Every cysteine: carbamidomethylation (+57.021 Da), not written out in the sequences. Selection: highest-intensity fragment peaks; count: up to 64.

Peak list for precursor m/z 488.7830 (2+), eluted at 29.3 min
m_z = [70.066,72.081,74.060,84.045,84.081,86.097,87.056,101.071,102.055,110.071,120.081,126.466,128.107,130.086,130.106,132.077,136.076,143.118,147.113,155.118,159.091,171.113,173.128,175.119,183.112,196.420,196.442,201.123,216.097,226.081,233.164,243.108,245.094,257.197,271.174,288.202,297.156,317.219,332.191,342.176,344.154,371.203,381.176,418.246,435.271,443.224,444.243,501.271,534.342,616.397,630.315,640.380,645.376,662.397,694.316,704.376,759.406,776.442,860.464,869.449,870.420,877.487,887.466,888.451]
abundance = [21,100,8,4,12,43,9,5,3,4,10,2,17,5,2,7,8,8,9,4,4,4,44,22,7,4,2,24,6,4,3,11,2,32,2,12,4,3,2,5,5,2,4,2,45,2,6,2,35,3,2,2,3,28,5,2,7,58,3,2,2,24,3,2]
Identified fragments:
72.081	Imm-V
74.060	Imm-T
84.045	Imm-Q-17
86.097	Imm-L/I
87.056	Imm-N
101.071	Imm-Q
120.081	Imm-F
173.128	a(2)
175.119	y(1)
183.112	b(2)-18
201.123	b(2)
216.097	int. TN
243.108	int. NQ
271.174	y(2)-17
288.202	y(2)
297.156	b(3)-18
342.176	int. NQV
344.154	int. TNQ
418.246	y(3)-17
435.271	y(3)
443.224	b(4)
534.342	y(4)
645.376	y(5)-17
662.397	y(5)
776.442	y(6)
860.464	y(7)-17
877.487	y(7)
Candidate: VTNQVFLR
Certainty: 99%
Close rivals: n/a
Error: +1.3 ppm
Share of listed intensity explained: 72%
Neutral mass: 975.551 Da
Stretches of unproven order: none

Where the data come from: Taxon: Sordaria macrospora. Experimental condition: strain: R19027 (wild type); genotype: wild type; genome: PRJNA391581; material: mycelium; time: 7 days; medium: BMM liquid medium; method: trypsin digestion, pH 8. Protein digestion was performed with trypsin.